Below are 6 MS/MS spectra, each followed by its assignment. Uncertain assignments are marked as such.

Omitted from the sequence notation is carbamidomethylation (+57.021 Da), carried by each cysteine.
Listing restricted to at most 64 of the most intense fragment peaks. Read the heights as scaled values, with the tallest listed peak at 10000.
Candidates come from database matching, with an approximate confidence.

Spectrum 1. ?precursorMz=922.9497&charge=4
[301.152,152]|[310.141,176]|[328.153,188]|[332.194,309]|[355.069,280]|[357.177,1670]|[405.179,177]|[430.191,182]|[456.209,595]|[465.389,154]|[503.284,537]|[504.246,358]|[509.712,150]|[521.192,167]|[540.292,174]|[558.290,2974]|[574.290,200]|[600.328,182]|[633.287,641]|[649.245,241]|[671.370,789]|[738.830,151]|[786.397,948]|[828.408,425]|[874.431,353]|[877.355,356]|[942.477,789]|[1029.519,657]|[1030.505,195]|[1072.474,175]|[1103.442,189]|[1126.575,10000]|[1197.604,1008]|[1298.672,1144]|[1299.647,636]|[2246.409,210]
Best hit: DIQFEEDPETSISNVMVTELITAPSGVDLPEANK
ID confidence: probable
Modified residues: none; Calculated monoisotopic mass: 3687.7713 Da
What each peak is: 1126.575: y11; 558.290: y5; 357.177: b3; 1298.672: y13; 1197.604: y12; 786.397: y7; 671.370: y6; 942.477: y9; 1029.519: y10; 633.287: b5; 456.209: internal PSGVD; 504.246: b4; 877.355: b7; 332.194: y3; 1103.442: b9; 405.179: internal QFE; 301.152: internal SNV

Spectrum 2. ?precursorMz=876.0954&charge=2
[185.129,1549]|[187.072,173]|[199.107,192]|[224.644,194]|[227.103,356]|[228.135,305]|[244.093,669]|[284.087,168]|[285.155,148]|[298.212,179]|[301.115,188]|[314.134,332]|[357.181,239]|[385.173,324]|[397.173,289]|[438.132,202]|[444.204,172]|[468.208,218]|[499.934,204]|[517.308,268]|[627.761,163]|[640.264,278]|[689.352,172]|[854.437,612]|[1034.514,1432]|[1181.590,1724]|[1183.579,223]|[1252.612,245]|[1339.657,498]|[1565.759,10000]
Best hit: no reliable match

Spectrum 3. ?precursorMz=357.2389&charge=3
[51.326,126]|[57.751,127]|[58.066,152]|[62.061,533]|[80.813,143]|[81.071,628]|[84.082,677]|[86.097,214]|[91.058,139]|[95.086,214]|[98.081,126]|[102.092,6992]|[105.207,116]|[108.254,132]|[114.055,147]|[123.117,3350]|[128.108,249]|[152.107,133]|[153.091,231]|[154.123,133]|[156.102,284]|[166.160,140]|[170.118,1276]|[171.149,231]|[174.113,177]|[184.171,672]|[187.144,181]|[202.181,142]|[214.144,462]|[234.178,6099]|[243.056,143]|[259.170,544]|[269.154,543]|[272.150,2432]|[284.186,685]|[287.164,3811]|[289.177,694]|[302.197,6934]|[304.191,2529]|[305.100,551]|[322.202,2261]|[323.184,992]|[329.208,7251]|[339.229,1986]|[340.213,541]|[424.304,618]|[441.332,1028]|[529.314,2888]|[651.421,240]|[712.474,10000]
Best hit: none found

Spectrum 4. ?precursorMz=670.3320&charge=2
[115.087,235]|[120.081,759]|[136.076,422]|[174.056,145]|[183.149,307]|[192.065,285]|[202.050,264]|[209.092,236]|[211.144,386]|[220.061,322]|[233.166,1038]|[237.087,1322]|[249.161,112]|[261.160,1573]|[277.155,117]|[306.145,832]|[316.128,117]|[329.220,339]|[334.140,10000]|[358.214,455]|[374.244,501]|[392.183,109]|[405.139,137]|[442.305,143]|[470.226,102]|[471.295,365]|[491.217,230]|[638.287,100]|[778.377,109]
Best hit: unknown

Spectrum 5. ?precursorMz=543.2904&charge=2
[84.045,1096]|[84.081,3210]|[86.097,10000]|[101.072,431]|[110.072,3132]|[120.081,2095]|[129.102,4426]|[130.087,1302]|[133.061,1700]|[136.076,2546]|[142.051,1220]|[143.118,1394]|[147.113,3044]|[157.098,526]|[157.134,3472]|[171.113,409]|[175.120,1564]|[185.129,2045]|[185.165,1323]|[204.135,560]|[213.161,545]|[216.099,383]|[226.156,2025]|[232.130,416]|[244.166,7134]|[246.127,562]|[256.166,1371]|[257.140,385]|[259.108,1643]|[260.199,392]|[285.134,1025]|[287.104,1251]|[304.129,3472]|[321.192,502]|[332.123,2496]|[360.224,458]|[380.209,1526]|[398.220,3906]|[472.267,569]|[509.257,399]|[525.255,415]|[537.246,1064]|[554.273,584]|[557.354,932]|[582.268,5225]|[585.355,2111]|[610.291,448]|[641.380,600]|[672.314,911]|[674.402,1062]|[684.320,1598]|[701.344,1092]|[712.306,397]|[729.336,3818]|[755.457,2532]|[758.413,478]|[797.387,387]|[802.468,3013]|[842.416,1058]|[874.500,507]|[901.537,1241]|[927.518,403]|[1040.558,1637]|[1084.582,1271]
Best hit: unidentified

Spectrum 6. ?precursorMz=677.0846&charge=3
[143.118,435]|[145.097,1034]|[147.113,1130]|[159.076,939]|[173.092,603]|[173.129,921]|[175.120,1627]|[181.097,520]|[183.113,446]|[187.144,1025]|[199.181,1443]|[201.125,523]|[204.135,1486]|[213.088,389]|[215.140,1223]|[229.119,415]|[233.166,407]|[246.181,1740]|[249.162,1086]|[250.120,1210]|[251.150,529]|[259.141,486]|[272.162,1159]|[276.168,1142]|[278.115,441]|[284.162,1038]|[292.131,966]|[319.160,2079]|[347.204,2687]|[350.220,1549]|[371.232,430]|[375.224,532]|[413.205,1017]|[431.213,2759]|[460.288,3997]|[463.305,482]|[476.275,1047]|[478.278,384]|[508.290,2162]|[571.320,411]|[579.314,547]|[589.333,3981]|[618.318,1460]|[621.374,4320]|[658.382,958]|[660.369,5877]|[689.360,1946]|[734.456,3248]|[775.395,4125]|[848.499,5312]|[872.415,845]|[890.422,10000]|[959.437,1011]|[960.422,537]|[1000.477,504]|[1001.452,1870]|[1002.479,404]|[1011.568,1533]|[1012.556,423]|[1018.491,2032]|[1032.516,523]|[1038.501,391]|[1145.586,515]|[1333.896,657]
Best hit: not identified

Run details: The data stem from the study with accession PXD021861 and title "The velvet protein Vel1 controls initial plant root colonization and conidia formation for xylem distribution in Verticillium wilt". Origin (species): Verticillium dahliae JR2. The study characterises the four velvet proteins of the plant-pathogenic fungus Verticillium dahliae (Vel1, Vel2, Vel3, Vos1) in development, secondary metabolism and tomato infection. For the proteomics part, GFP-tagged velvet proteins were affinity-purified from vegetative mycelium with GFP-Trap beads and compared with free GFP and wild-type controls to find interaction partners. The digest was prepared with trypsin. Acquisition was done on Q Exactive HF. Peaks come from MaxQuant's processed lists, in which most multiply charged fragments are given as 1+.